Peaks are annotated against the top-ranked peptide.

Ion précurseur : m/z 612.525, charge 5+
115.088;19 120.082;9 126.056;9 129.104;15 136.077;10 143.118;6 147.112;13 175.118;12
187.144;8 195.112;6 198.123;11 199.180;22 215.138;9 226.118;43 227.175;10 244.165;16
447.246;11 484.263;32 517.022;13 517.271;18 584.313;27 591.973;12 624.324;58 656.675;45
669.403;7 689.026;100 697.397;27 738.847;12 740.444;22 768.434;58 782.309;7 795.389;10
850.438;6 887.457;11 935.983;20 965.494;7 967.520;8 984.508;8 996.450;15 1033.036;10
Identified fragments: y1 175.118 | y17++ 887.457 | y17+++ 591.973 | y18++ 935.983 | y18+++ 624.324 | y19++ 984.508 | y19+++ 656.675 | y20++ 1033.036 | y20+++ 689.026 | b6 584.313 | b7 697.397 | b8 768.434 | a7 669.403 | a8 740.444 | int(PP) 195.112 | int(PQ-CO) 198.123 | int(IL-CO) 199.180 | int(PQ) 226.118 | int(IL) 227.175
Proposed peptide: RGAEGILAPQPPPPQQHQERPGAAAIGSAR with an M+1 precursor (confidence 80%); alternatively RGAEGILAPQ[Deamidated]PPPPQQHQERPGAAAIGSAR (confidence 10%)
Protein: Ataxin-2-like protein (ATXN2L, Q8WWM7) | Taxon: Homo sapiens | Measured neutral mass: 3057.589 Da (M+1 peak)

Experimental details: Origin (species): Homo sapiens. Experimental condition: material: cell line; strain: PEO4. For digestion, trypsin was used. Fragmentation technique: HCD.